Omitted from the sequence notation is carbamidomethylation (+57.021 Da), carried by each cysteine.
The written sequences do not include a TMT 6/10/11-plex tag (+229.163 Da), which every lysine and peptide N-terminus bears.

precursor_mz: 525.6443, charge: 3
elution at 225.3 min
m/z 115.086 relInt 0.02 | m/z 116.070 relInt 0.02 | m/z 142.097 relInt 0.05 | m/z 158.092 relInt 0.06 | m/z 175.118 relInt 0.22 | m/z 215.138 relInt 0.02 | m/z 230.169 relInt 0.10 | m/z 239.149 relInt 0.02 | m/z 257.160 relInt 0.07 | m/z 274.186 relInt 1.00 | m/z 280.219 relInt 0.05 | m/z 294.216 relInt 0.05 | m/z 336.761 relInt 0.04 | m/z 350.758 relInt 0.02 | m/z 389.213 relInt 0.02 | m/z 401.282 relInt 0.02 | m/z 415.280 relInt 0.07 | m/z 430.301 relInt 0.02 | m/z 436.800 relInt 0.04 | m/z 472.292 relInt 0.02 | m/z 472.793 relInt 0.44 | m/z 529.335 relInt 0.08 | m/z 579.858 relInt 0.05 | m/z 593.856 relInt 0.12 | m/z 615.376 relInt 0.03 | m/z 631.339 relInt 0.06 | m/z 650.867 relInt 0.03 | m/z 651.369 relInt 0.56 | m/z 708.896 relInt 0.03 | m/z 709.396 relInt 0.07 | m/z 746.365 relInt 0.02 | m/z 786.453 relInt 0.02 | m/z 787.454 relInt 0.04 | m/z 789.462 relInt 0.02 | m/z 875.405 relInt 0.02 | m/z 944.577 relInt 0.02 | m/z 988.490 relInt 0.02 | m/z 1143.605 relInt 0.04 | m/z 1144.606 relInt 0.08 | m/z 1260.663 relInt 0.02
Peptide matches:
#1 KIEDLEDVR: 0.99
Formula: C63[13C]8H121N15[15N]2O22 | Theoretical neutral mass: 1573.9081 Da | Precursor error: +1.9 ppm | Intensity explained: 80% | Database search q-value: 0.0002 | Source protein: Dynein gamma chain, flagellar outer arm (ODA2, Q39575) | Residues: 1086-1094 | Organism: Chlamydomonas reinhardtii | Measured neutral mass: 1573.911 Da | Order not fixed by the main ion series: none
Annotated peaks: 158.09 [y(1)-NH3], 175.12 [y(1)], 230.17 [cleaved tag], 257.16 [y(2)-NH3], 274.19 [y(2)], 294.22 [b(1)++], 350.76 [b(2)++], 389.21 [y(3)], 415.28 [b(3)++], 472.79 [b(4)++], 529.34 [b(5)++], 593.86 [b(6)++], 631.34 [y(5)], 651.37 [b(7)++], 746.37 [y(6)], 875.41 [y(7)], 944.58 [b(4)], 988.49 [y(8)]

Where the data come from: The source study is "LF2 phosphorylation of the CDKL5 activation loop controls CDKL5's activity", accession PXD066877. organism=Chlamydomonas reinhardtii. Experimental condition: method: TMT 6-plex, Q Exactive Plus. Peptides were generated by digestion with trypsin. The experiment used HCD for fragmentation.